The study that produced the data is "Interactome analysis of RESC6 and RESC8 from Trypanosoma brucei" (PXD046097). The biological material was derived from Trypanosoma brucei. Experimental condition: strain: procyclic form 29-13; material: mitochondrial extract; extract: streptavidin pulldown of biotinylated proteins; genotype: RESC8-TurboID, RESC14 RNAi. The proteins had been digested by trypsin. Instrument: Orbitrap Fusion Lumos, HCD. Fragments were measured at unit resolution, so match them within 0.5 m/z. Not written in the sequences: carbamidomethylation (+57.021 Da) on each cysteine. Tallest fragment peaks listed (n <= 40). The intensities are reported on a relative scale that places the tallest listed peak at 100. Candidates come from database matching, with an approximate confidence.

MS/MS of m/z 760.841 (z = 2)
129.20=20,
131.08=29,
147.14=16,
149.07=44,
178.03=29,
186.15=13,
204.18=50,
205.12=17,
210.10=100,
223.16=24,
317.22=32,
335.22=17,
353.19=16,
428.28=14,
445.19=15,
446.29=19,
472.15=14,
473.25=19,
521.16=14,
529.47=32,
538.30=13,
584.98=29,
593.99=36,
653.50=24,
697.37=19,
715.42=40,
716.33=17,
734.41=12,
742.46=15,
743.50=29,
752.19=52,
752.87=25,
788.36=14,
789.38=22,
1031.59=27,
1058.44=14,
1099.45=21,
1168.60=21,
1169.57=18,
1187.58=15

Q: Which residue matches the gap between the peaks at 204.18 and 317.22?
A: Spacing 113.04 -> leucine or isoleucine (L/I), residue mass 113.08.

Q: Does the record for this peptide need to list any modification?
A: No, none to report.

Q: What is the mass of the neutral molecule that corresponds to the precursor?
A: It is 1519.667 Da, since (m/z − 1.00728) × 2 gives that value.

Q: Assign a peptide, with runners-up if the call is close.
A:
1. QSHHSNDGPDELGK | almost certain, 99%

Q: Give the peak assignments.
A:
- p-H2O++, 752.19
- y2, 204.18
- y7, 715.42
- y3, 317.22
- y11++, 584.98
- y10, 1031.59
- y12++, 653.50
- b7-NH3, 789.38
- y11, 1168.60
- y1-H2O, 129.20
- y4, 446.29
- b4-NH3, 473.25
- y11 M+1, 1169.57
- b3-H2O, 335.22
- y7 M+1, 716.33
- y1, 147.14
- b3, 353.19
- b11-NH3, 1187.58
- b7-H2O, 788.36
- b10-NH3, 1058.44
- y4-H2O, 428.28
- b10++, 538.30
- y2-H2O, 186.15

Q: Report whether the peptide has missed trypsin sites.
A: Missed cleavages: none.

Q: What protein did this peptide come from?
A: Uncharacterized protein (Tb09.160.3260, Q38F77), residues 185 to 198.